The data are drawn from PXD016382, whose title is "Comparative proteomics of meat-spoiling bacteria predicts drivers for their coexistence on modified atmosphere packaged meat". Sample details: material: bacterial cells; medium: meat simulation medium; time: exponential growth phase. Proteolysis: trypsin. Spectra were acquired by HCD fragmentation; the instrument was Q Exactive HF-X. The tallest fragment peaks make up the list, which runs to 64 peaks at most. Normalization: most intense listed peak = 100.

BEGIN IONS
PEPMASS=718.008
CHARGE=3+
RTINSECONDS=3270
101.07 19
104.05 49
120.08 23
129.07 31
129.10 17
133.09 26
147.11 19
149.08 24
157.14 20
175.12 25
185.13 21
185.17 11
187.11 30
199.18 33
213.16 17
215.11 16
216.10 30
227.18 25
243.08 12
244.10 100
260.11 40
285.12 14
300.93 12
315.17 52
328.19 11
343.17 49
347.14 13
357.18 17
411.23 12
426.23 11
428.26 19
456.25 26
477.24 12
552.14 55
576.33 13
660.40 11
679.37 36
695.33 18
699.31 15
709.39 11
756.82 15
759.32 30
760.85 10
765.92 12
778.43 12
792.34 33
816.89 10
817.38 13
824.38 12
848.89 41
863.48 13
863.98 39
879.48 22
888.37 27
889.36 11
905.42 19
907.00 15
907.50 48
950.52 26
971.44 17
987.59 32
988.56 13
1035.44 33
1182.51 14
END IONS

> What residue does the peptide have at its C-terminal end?
Arginine, symbol R.

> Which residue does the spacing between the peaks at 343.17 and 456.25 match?
That is a gap of 113.08, so it matches leucine or isoleucine (L/I) (residue mass 113.08).

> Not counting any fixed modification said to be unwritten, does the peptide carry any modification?
The answer is yes: oxidation on M15.

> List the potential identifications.
GADVLLADTNFFEGM(+15.99)ENHR
Confidence in the match: almost certain

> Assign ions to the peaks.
{"244.10": "b3", "315.17": "a4", "104.05": "Imm-M", "343.17": "b4", "848.89": "y14^2", "1035.44": "y8", "792.34": "y13^2", "129.07": "b2", "759.32": "y6", "216.10": "a3", "888.37": "y7", "456.25": "b5", "175.12": "y1", "120.08": "Imm-F", "101.07": "a2", "905.42": "y15^2", "695.33": "y6-64", "971.44": "y8-64", "699.31": "y11^2", "756.82": "y12^2", "1182.51": "y9", "824.38": "y7-64", "426.23": "y3", "328.19": "int DVL", "816.89": "y14-64^2"}
Probably mixed in: ALADRFPNMSVATVYNNLR (3+, m/z 718.05): b2 185.13, y5 679.37, y6 778.43, y7 879.48, y8 950.52